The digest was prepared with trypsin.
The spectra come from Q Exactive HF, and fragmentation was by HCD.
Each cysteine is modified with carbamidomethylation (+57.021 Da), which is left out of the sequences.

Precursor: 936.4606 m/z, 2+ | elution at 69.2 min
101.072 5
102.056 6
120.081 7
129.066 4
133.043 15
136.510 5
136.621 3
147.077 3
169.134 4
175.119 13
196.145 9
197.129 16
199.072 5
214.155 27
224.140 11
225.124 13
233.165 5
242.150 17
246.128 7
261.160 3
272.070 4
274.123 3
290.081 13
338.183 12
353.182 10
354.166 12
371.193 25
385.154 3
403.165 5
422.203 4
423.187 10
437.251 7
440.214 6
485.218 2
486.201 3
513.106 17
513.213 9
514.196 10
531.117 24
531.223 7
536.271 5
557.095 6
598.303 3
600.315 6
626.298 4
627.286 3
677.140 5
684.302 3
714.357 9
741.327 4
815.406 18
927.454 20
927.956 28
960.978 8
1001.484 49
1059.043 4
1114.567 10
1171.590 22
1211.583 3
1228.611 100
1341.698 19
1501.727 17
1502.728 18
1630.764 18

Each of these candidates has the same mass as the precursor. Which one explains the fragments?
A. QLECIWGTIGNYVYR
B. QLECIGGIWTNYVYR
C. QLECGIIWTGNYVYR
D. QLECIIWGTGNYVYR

The answer is QLECIGGIWTNYVYR, option B. The b and y ions that match come to 12 for A, 16 for B, 12 for C and 12 for D.

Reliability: secure, 99%
Assignments:
101.072  a1
102.056  imm(E)
133.043  imm(C(cam))
175.119  y1
214.155  a2
224.140  b2-18
225.124  b2-17
242.150  b2
246.128  internal CI-28
272.070  internal EC-18
274.123  internal CI
290.081  internal EC
338.183  y2
353.182  b3-18
354.166  b3-17
371.193  b3
385.154  internal LEC-18
403.165  internal LEC
437.251  y3
513.213  b4-18
514.196  b4-17
531.223  b4
600.315  y4
626.298  b5-18
627.286  b5-17
684.302  b6-17
714.357  y5
741.327  b7-17
815.406  y6
927.454  precursor-18^2+
927.956  precursor-18^2+ 13C
1001.484  y7
1114.567  y8
1171.590  y9
1211.583  y10-17
1228.611  y10
1341.698  y11
1501.727  y12
1502.728  y12 13C
1630.764  y13